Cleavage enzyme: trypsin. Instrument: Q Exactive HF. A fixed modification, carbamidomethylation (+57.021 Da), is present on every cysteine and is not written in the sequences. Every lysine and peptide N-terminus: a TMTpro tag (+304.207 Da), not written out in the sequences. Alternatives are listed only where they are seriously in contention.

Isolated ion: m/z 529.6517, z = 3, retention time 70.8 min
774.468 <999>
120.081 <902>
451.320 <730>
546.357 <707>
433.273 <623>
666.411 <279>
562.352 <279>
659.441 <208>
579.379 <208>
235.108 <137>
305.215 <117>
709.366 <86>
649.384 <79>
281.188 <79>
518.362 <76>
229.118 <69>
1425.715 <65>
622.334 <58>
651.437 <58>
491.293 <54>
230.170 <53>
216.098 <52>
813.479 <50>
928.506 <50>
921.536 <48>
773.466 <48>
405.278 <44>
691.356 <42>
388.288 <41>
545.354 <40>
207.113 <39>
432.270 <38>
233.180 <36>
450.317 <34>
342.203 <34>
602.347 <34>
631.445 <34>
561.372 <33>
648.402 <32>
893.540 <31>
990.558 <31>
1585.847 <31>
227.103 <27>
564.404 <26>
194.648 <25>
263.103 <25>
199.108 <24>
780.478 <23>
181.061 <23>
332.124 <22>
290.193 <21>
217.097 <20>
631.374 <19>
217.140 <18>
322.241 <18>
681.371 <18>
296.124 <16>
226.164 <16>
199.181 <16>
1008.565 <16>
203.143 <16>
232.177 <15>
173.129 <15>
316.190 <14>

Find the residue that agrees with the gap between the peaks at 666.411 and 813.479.
The residue mass of phenylalanine (F) is 147.068, which matches the gap of 147.068.

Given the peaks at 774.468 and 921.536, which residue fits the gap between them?
Observed difference: 147.068. Matching residue: phenylalanine (F). Residue mass: 147.068.

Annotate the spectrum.
451.320: y_1 +K | 226.164: y_1 2+ | 579.379: y_2 +Q | 290.193: y_2 2+ | 666.411: y_3 +S | 813.479: y_4 +F | 928.506: y_5 +D | 433.273: b_1 +Q | 546.357: b_2 +L | 659.441: b_3 +L | 774.468: b_4 +D | 921.536: b_5 +F | 1008.565: b_6 +S | 561.372: y_2-H2O | 562.352: y_2-NH3 | 648.402: y_3-H2O | 649.384: y_3-NH3 | 990.558: b_6-H2O | 405.278: a_1 | 518.362: a_2 | 631.445: a_3 | 893.540: a_5 | 207.113: internal FS-CO | 216.098: internal SQ | 217.097: internal FS-H2O | 229.118: internal LD | 235.108: internal FS | 263.103: internal DF | 342.203: internal LLD | 120.081: Imm-F | 305.215: whole tag

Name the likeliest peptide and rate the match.
  QLLDFSQK [confident, 99%]

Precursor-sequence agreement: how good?
The calculated m/z is 529.6514, so the error is +0.5 ppm.

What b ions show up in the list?
b1, b2, b3, b4, b5 and b6.

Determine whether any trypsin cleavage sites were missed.
There are none.

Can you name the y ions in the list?
y1, y2, y3, y4 and y5.